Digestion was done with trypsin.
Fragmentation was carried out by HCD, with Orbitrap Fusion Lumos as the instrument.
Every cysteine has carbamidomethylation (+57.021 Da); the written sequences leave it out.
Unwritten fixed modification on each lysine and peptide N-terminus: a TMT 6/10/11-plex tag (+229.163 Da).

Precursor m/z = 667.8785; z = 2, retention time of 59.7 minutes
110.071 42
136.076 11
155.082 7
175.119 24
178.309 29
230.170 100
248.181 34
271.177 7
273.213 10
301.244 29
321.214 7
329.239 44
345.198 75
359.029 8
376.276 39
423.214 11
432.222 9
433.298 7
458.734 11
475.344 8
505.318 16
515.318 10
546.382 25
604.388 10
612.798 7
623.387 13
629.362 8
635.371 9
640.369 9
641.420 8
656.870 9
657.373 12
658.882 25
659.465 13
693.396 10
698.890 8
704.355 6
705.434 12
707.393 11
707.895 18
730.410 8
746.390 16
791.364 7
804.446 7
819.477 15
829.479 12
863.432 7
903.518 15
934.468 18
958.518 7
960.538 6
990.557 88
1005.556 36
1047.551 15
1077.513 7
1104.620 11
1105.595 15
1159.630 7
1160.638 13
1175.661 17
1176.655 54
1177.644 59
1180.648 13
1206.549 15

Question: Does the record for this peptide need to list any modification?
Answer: Yes, namely deamidation on N1.

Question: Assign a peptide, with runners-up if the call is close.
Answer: N[Deamidated]SSGSVTALLR
Reliability: 99%

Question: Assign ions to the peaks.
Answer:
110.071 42 unknown
136.076 11 unknown
155.082 7 unknown
175.119 24 y1
178.309 29 unknown
230.170 100 whole tag
248.181 34 unknown
271.177 7 y2-NH3
273.213 10 unknown
301.244 29 unknown
321.214 7 unknown
329.239 44 unknown
345.198 75 b1
359.029 8 unknown
376.276 39 unknown
423.214 11 unknown
432.222 9 unknown
433.298 7 unknown
458.734 11 unknown
475.344 8 unknown
505.318 16 unknown
515.318 10 unknown
546.382 25 unknown
604.388 10 unknown
612.798 7 unknown
623.387 13 unknown
629.362 8 unknown
635.371 9 unknown
640.369 9 unknown
641.420 8 unknown
656.870 9 unknown
657.373 12 unknown
658.882 25 unknown
659.465 13 unknown
693.396 10 unknown
698.890 8 unknown
704.355 6 unknown
705.434 12 unknown
707.393 11 unknown
707.895 18 unknown
730.410 8 unknown
746.390 16 unknown
791.364 7 unknown
804.446 7 unknown
819.477 15 unknown
829.479 12 unknown
863.432 7 b7
903.518 15 y9
934.468 18 b8
958.518 7 unknown
960.538 6 unknown
990.557 88 y10
1005.556 36 unknown
1047.551 15 b9
1077.513 7 unknown
1104.620 11 unknown
1105.595 15 unknown
1159.630 7 unknown
1160.638 13 b10
1175.661 17 unknown
1176.655 54 unknown
1177.644 59 unknown
1180.648 13 unknown
1206.549 15 unknown

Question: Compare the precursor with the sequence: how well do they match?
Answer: m/z calculated: 667.8775. Resulting error: +1.5 ppm.

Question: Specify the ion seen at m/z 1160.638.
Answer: The ion at m/z 1160.638 is b10, corresponding to the first 10 residues (NSSGSVTALL), charge 1+.